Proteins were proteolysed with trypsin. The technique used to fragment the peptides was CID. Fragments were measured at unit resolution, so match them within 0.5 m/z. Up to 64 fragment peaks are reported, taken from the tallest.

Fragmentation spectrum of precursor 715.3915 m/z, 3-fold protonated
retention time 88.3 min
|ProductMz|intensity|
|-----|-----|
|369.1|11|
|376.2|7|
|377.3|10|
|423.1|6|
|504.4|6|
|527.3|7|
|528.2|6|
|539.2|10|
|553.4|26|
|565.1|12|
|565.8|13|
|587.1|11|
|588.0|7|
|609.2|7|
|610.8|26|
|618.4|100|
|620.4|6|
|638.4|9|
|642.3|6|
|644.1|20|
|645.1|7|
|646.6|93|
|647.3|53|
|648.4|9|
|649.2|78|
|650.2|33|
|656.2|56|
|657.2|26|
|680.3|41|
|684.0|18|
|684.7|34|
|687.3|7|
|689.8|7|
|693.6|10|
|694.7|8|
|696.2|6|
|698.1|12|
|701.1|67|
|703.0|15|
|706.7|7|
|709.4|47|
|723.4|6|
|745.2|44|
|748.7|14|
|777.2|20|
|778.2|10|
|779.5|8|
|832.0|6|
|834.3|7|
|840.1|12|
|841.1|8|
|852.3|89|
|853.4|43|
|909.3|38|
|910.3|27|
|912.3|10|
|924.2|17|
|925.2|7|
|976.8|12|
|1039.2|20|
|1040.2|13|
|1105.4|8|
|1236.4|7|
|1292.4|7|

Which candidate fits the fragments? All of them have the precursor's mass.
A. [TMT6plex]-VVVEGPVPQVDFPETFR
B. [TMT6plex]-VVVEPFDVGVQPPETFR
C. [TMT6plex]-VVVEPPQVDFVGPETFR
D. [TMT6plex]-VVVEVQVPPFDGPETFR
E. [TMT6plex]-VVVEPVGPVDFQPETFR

[TMT6plex]-VVVEPVGPVDFQPETFR, listed as E. Match counts for b and y ions: 7 for A, 7 for B, 8 for C, 6 for D and 15 for E.

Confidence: firm, 99%
Marked peaks: 377.3 -> b5(2+); 423.1 -> y3; 527.3 -> b3; 553.4 -> b9(2+); 609.2 -> y10-H2O(2+); 610.8 -> b10(2+); 618.4 -> y10(2+); 646.6 -> y11(2+); 649.2 -> y5; 650.2 -> y5 13C; 656.2 -> b4; 657.2 -> b4 13C; 684.7 -> b11(2+); 696.2 -> y12(2+); 709.4 -> parent-H2O(3+); 745.2 -> y13(2+); 748.7 -> b12(2+); 777.2 -> y6; 778.2 -> y6 13C; 834.3 -> b6-H2O; 852.3 -> b6; 853.4 -> b6 13C; 909.3 -> b7; 910.3 -> b7 13C; 912.3 -> b15(2+); 924.2 -> y7; 925.2 -> y7 13C; 1039.2 -> y8; 1040.2 -> y8 13C; 1105.4 -> b9; 1292.4 -> y11